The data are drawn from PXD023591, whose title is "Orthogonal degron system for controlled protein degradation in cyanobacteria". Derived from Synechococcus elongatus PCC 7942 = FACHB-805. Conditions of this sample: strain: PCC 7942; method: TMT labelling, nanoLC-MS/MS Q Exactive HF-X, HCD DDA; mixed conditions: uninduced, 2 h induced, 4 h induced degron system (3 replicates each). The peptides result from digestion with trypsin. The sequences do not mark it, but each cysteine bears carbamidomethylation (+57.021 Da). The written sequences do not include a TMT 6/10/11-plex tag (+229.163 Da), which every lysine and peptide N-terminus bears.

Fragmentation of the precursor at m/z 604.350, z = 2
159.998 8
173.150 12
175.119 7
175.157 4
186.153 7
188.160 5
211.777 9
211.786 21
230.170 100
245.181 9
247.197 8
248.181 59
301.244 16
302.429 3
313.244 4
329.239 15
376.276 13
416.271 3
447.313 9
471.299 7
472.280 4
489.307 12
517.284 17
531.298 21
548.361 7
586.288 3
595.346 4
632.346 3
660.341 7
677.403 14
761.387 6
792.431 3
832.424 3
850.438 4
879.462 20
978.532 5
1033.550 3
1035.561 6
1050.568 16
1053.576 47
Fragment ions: 376.276 y(1) +K; 447.313 y(2) +A; 548.361 y(3) +T; 677.403 y(4) +E; 792.431 y(5) +D; 879.462 y(6) +S; 329.239 b(1) +V; 416.271 b(2) +S; 531.298 b(3) +D; 660.341 b(4) +E; 761.387 b(5) +T; 832.424 b(6) +A; 301.244 a(1); 632.346 a(4); 595.346 precursor-H2O^2; 230.170 whole tag
Top hit: VSDETAK
Confidence in the match: 99%
Calculated mass: 1206.6862 Da
Intensity explained: 46%
Measured neutral mass: 1206.685 Da
Residues the ladder does not order: none